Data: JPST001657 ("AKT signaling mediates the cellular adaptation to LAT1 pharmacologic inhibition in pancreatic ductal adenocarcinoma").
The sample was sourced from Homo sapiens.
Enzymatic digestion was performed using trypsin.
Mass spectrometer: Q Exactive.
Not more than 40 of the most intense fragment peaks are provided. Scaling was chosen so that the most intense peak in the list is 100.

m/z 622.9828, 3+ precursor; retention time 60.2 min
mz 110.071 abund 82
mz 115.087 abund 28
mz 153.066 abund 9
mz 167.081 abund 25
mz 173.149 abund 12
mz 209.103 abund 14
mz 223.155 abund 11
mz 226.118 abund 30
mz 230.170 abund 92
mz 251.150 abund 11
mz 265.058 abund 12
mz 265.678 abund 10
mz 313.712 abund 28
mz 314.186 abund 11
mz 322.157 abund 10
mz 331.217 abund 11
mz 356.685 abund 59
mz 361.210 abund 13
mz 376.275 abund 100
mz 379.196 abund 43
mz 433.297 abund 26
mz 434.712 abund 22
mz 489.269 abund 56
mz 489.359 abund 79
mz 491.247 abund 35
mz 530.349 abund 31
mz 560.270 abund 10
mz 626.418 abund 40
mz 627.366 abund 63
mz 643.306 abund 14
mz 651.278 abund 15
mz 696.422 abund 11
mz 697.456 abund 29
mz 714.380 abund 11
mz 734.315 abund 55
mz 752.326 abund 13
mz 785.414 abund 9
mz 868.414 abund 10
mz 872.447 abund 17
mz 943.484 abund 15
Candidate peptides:
1. (+229.16)-TC(+57.02)C(+57.02)T(+79.97)PQLAHLK(+229.16): 99%
Formula: C71[13C]8H134N19[15N]2O24PS2; Matched intensity: 54%; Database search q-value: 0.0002; Measured neutral mass: 1865.927 Da; Residues the ladder does not order: T4-L7
Matched peaks:
- 110.071: imm(H)
- 209.103: int. AH
- 223.155: int. HL-CO
- 226.118: int. PQ
- 230.170: intact tag
- 251.150: int. HL
- 313.712: y3²⁺
- 331.217: b1
- 376.275: y1
- 489.359: y2
- 491.247: b2
- 626.418: y3
- 651.278: b3
- 697.456: y4
- 734.315: b4-H3PO4